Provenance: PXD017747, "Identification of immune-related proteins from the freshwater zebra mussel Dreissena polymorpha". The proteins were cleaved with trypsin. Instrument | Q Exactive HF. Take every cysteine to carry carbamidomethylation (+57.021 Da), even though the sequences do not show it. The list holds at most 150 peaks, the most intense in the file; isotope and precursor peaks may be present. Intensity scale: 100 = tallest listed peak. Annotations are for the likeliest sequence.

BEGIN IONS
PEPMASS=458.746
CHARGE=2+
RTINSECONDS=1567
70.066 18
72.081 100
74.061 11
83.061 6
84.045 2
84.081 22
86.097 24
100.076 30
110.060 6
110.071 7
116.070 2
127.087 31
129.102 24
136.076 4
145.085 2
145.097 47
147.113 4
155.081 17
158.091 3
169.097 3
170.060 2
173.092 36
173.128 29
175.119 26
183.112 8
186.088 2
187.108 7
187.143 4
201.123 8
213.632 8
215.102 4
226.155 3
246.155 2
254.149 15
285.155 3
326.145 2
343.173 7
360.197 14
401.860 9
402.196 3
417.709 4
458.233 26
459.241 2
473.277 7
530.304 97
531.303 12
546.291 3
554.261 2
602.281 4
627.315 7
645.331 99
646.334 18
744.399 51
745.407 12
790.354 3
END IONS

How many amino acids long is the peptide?
A total of 9 residues.

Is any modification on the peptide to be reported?
No reportable modification.

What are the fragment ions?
{"175.119": "y1", "246.155": "y2", "360.197": "y3", "473.277": "y4", "530.304": "y5", "645.331": "y6", "744.399": "y7", "173.092": "b2", "158.091": "y1-17", "343.173": "y3-17", "627.315": "y6-18", "155.081": "b2-18", "254.149": "b3-18", "145.097": "a2", "173.128": "int(TV-28)", "183.112": "int(TV-18)", "186.088": "int(NA)", "187.108": "int(VD-28)", "201.123": "int(TV)", "215.102": "int(VD)", "285.155": "int(GIN)", "72.081": "Imm-V", "74.061": "Imm-T", "86.097": "Imm-L/I", "531.303": "y5 M+1", "646.334": "y6 M+1", "745.407": "y7 M+1"}

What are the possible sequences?
1) ATVDGINAR - 99%